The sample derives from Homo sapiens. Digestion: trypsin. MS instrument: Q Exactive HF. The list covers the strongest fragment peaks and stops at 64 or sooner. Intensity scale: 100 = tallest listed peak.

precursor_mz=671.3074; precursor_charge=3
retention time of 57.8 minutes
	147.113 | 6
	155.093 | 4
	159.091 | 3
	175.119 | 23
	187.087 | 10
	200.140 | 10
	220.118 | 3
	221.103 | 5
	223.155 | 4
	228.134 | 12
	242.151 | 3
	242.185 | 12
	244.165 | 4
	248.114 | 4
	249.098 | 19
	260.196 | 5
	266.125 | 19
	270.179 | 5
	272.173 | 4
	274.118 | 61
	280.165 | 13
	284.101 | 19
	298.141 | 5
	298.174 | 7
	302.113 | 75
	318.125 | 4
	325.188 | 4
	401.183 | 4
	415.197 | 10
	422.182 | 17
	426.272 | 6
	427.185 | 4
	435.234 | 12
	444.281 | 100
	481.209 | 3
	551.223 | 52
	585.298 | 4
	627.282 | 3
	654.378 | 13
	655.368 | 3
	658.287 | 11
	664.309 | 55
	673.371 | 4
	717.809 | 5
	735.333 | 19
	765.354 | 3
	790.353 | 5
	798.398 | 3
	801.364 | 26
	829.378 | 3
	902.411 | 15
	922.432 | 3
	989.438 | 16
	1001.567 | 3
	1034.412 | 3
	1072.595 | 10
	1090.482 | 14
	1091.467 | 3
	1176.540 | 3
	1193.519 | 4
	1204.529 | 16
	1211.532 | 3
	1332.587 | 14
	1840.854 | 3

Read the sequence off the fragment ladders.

The precursor m/z of 671.3074 at charge 3+ translates to a neutral mass of 2010.900 Da.

y ions in order from the C-terminus, measured from water plus a proton (19.018):
y1 175.119: +156.101 = R
y3 422.182: +247.063 = possibly C(+57.02) + S
y4 551.223: +129.041 = E
y5 664.309: +113.086 = L/I
y6 801.364: +137.055 = H
y7 902.411: +101.047 = T
y8 989.438: +87.027 = S
y9 1090.482: +101.044 = T
y10 1204.529: +114.047 = N
y11 1332.587: +128.058 = Q
MH+ - last y ion: 679.32 = a stretch that the mass alone does not identify

The b-ion series, read from the N-terminus, with a start of 1.007 (one proton):
b2 302.113: +301.106 = possibly D + W
b3 415.197: +113.084 = L/I
b? 922.432: +507.235 = a stretch that the mass alone does not identify

From b 415.197, y 1332.587 and the neutral mass: 265.13 = possibly H + Q

What the steps support is <301.106>L<265.13>QNTSTHLE<247.063>R; they leave the rest open. Read L as L or I.

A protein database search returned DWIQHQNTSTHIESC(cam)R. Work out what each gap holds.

Gap 301.106 -> DW (301.106)
Gap 265.13 -> QH (265.117)
Gap 247.063 -> SC(cam) (247.063)
Whole peptide: calculated 2010.897 Da, measured 2010.900.

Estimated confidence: 99%
Marked peaks: 159.091 is imm(W); 175.119 is y1; 242.151 is internal-IQ; 266.125 is internal-QH; 274.118 is a2; 284.101 is b2-H2O; 302.113 is b2; 318.125 is y2-NH3; 401.183 is y6++; 415.197 is b3; 422.182 is y3; 551.223 is y4; 658.287 is y11-NH3++; 664.309 is y5; 735.333 is y12++; 790.353 is b6-H2O; 801.364 is y6; 902.411 is y7; 922.432 is b7; 989.438 is y8; 1090.482 is y9; 1193.519 is b10-H2O; 1204.529 is y10; 1211.532 is b10; 1332.587 is y11